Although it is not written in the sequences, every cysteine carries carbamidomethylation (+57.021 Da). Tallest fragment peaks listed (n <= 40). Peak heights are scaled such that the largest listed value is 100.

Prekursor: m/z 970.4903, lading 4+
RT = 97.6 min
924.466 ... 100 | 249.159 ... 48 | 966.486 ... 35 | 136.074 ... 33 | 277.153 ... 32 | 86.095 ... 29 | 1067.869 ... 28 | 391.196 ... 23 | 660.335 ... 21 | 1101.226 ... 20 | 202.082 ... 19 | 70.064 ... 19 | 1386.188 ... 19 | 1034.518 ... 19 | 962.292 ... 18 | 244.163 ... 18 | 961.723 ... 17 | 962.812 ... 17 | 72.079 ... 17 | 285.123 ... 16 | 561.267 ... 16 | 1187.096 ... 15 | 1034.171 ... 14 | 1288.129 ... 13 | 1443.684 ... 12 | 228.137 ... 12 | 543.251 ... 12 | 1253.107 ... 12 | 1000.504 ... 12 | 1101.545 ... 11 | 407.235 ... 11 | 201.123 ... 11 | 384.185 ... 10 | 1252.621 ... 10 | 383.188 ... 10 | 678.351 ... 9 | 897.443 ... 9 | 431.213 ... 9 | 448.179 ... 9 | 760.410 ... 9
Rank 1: YINSTVTTLDPVAMTDEASNHVVTNIHQALVHYPK, probability 0.90
Modified residues: none
Molecular formula: C171H268N46O55S
Monoisotopic mass: 3877.9309 Da
Error: +0.3 ppm
Share of listed intensity explained: 72%
Backbone bonds with an ion: 13 of 34
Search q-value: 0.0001
Organism: Haloferax mediterranei
Neutral mass: 3877.932 Da
Ion assignments:
244.163	y_2
407.235	y_3
760.410	y_13^2
1187.096	y_21^2
1252.621	y_22^2
1288.129	y_23^2
1386.188	y_25^2
924.466	y_25^3
962.812	y_26^3
1000.504	y_27^3
1034.171	y_28^3
1067.869	y_29^3
277.153	b_2
391.196	b_3
678.351	b_6
561.267	b_5-H2O
660.335	b_6-H2O
249.159	a_2
201.123	internal TV
202.082	internal NS
383.188	internal DPVA
431.213	internal TTLD
70.064	imm P
72.079	imm V
86.095	imm L/I
136.074	imm Y

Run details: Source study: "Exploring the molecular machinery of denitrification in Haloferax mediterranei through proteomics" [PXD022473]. Species sampled: Haloferax mediterranei ATCC 33500. The sample: strain: R-4 (ATCC 33500); material: membrane fraction (detergent micelles); genotype: wild type; treatment: anaerobic with 50 mM nitrate (denitrifying); time: 6 days anaerobic incubation; medium: 20% salt water with 0.5% yeast extract; extract: Triton X-100 solubilised membrane proteins; method: reversed-phase peptide LC, positive ESI QTOF, Auto MS/MS. The protease here was trypsin. Method used for fragmentation: CID.